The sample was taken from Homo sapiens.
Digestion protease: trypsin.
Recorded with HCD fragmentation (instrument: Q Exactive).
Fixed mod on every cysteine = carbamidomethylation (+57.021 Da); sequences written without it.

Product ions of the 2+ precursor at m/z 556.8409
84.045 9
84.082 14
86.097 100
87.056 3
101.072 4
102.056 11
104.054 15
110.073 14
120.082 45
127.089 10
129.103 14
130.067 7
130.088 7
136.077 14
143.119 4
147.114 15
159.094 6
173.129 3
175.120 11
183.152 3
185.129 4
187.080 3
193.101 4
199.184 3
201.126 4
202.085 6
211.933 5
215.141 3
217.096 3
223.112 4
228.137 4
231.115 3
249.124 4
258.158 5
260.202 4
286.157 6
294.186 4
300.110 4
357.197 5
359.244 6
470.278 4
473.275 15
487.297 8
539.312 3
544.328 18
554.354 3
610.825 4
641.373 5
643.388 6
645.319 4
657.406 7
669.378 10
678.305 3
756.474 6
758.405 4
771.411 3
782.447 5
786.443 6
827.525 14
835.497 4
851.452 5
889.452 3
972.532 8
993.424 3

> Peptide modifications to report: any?
Negative.

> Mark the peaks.
Q-NH3 immonium = 84.05 | L/I immonium = 86.10 | Q immonium = 101.07 | W immonium = 159.09 | y1 = 175.12 | a2 = 258.16 | b2 = 286.16 | b3 = 357.20 | b4 = 470.28 | y5 = 544.33 | y6 = 643.39 | y7 = 756.47 | y8 = 827.53

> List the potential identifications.
VWALVQAGIR (confidence 98%)

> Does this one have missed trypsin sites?
Count: 0.

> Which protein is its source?
Fatty acid synthase (FASN, P49327), residues 1810 to 1819.